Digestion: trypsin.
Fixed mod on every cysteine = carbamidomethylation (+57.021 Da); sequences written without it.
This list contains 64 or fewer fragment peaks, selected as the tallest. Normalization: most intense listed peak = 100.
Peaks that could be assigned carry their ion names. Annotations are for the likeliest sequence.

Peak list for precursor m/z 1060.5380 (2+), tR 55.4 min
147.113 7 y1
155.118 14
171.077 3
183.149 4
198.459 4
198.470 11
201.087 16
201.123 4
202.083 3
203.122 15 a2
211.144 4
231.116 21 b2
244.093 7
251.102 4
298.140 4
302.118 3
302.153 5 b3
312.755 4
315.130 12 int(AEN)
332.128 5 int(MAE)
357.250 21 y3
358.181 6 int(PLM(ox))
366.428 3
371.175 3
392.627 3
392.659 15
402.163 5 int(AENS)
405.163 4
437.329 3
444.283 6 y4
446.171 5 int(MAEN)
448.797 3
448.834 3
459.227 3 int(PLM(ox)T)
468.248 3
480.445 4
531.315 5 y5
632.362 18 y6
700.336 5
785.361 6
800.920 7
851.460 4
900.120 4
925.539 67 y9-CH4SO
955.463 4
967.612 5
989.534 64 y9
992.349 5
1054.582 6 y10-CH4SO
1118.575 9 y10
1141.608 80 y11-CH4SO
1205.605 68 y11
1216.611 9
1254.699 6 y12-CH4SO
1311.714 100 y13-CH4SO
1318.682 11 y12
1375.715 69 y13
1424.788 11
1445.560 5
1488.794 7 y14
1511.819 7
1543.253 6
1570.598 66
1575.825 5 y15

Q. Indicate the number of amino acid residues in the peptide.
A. It contains 20 residues.

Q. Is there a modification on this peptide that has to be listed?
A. Yes, it is modified: oxidation on M14.

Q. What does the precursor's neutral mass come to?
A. By the relation M = (m/z − 1.00728) × 2, M is 2119.061 Da.

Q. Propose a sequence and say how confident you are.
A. VMAENSLGLSEPLM(ox)TSSPIK
Assignment confidence: 99%
Not ruled out: none close

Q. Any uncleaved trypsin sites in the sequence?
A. None were missed.

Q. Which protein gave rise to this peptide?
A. non-specific serine/threonine protein kinase (A0A5K4ELN3), residues 4166 to 4185 (shared; other genes: 1).